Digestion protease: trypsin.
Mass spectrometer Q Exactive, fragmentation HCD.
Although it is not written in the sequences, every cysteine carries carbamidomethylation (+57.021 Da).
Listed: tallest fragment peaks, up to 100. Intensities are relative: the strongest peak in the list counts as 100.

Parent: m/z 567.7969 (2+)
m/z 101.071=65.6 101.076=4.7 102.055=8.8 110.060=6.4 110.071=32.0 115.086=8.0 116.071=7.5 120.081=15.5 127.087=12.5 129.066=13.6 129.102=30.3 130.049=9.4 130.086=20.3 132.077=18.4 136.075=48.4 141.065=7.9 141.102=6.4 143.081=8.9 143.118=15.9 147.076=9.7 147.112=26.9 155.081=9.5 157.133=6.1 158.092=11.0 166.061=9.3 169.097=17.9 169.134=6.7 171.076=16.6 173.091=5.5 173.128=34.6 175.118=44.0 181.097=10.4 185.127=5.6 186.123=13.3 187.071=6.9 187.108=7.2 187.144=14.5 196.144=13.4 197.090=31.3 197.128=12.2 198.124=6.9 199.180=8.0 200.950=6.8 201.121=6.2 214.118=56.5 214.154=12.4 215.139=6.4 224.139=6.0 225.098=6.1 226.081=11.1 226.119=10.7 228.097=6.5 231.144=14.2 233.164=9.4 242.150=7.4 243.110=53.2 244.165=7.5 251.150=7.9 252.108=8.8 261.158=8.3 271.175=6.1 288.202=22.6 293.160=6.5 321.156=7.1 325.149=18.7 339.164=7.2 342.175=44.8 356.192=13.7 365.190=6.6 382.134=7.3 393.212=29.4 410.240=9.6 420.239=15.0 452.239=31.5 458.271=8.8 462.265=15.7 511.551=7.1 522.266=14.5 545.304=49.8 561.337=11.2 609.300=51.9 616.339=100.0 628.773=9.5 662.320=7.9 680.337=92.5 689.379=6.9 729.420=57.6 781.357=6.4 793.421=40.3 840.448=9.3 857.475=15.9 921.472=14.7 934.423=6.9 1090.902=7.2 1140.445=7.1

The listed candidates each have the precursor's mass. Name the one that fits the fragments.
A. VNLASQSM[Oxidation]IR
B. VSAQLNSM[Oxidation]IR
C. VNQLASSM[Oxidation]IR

C

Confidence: 0.99
Ions assigned: 175.118 [y1] | 288.202 [y2] | 522.266 [y4] | 609.300 [y5] | 680.337 [y6] | 793.421 [y7] | 921.472 [y8] | 214.118 [b2] | 342.175 [b3] | 158.092 [y1-NH3] | 271.175 [y2-NH3] | 458.271 [y4-CH4SO] | 545.304 [y5-CH4SO] | 616.339 [y6-CH4SO] | 662.320 [y6-H2O] | 729.420 [y7-CH4SO] | 857.475 [y8-CH4SO] | 452.239 [y8-H2O^2+] | 197.090 [b2-NH3] | 325.149 [b3-NH3] | 186.123 [a2] | 356.192 [int NQL] | 101.071 [imm. Q]